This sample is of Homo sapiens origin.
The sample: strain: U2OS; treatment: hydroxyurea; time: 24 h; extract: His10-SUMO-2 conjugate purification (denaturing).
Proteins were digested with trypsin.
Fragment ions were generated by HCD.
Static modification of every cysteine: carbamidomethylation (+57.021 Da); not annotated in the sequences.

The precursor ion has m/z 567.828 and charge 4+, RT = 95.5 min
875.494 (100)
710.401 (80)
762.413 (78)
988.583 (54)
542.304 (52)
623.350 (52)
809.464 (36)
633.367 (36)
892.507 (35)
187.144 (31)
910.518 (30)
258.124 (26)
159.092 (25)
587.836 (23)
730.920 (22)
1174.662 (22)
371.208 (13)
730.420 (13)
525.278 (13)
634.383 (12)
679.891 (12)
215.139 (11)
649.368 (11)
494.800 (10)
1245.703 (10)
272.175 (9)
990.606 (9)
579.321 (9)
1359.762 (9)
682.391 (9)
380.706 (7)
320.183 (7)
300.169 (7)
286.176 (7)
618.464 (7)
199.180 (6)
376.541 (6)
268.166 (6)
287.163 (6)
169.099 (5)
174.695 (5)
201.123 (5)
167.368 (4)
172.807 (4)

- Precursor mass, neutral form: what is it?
  First m/z − 1.00728, then × 4: 2267.283 Da.

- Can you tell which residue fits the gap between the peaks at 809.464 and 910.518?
  The observed gap, 101.054, agrees with the residue mass of threonine (T), 101.048.

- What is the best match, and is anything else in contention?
  * KWNLPAVTIAWLLETARTGK	99%

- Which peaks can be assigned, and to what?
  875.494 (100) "y8"
710.401 (80) "b6"
762.413 (78) "y7"
988.583 (54) "y9"
542.304 (52) "b4"
623.350 (52) "y11++"
809.464 (36) "b7"
633.367 (36) "y6"
892.507 (35) "b8-H2O"
187.144 (31) "internal-TI-CO"
910.518 (30) "b8"
258.124 (26) "internal-AW"
159.092 (25) "Imm-W"
587.836 (23) "y10++"
730.920 (22) "y13++ isotope"
1174.662 (22) "y10"
371.208 (13) "internal-IAW"
730.420 (13) "y13++"
525.278 (13) "b4-NH3"
634.383 (12) "unknown"
679.891 (12) "y12++"
215.139 (11) "internal-TI"
649.368 (11) "unknown"
494.800 (10) "y9++"
1245.703 (10) "y11"
272.175 (9) "internal-WL-CO"
990.606 (9) "unknown"
579.321 (9) "y10-NH3++"
1359.762 (9) "unknown"
682.391 (9) "unknown"
380.706 (7) "unknown"
320.183 (7) "b5++"
300.169 (7) "internal-WL"
286.176 (7) "internal-TIA"
618.464 (7) "unknown"
199.180 (6) "unknown"
376.541 (6) "unknown"
268.166 (6) "internal-PAV"
287.163 (6) "unknown"
169.099 (5) "internal-PA"
174.695 (5) "unknown"
201.123 (5) "internal-VT"
167.368 (4) "unknown"
172.807 (4) "unknown"

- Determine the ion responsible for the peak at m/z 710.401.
  The peak at m/z 710.401 is b6: the first 6 residues (KWNLPA), charge 1+.